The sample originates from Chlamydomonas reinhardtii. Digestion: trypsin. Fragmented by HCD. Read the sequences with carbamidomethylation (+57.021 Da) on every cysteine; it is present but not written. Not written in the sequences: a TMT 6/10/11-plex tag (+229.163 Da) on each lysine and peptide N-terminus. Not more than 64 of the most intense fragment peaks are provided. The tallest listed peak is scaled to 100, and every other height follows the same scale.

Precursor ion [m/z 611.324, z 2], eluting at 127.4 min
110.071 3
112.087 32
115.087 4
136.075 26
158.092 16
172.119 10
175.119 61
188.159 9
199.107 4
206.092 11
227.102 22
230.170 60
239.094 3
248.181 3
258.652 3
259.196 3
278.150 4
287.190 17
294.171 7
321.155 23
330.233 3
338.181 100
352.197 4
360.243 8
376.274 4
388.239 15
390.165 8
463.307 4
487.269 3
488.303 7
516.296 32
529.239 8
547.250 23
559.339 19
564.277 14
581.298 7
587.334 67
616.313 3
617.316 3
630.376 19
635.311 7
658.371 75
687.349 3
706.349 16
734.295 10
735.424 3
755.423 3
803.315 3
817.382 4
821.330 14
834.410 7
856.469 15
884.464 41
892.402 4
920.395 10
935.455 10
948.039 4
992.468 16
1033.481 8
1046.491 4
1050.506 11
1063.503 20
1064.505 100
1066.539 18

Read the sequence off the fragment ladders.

The precursor's neutral mass is 1220.633 Da, given m/z 611.324 and charge 2+.

The y ions, taken from the C-terminus, build up from water plus a proton (19.018):
y1 175.119: +156.101 = R
y2 338.181: +163.062 = Y
y4 564.277: +226.096 = tentatively E + P, order unknown
y5 635.311: +71.034 = A
y6 706.349: +71.038 = A
y7 834.410: +128.061 = Q
y8 935.455: +101.045 = T
MH+ - last y ion: 286.19 = G with the terminal +229.16

Take a proton (1.007) as the start and read the b series from the N-terminus:
b1 287.190: +286.183 = G with the terminal +229.16
b2 388.239: +101.049 = T
b3 516.296: +128.057 = Q
b4 587.334: +71.038 = A
b5 658.371: +71.037 = A
b6 755.423: +97.052 = P
b7 884.464: +129.041 = E
The whole peptide (MH+ - H2O) lies 319.17 above the last b ion, matching tentatively R + Y, order unknown

The assignment is GTQAAPEYR, and calculation gives its mass as 1220.635 Da.

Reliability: 99%
Peaks accounted for: {"338.181": "y(2)", "658.371": "b(5)", "587.334": "b(4)", "175.119": "y(1)", "230.170": "whole tag", "884.464": "b(7)", "112.087": "imm(R-NH3)", "516.296": "b(3)", "136.075": "imm(Y)", "547.250": "y(4)-NH3", "321.155": "y(2)-NH3", "227.102": "int(PE)", "559.339": "a(4)", "630.376": "a(5)", "287.190": "b(1)", "158.092": "y(1)-NH3", "706.349": "y(6)", "388.239": "b(2)", "856.469": "a(7)", "564.277": "y(4)", "935.455": "y(8)", "360.243": "a(2)", "390.165": "int(PEY)", "834.410": "y(7)", "488.303": "a(3)", "635.311": "y(5)", "199.107": "int(PE-CO)", "817.382": "y(7)-NH3", "755.423": "b(6)", "259.196": "a(1)"}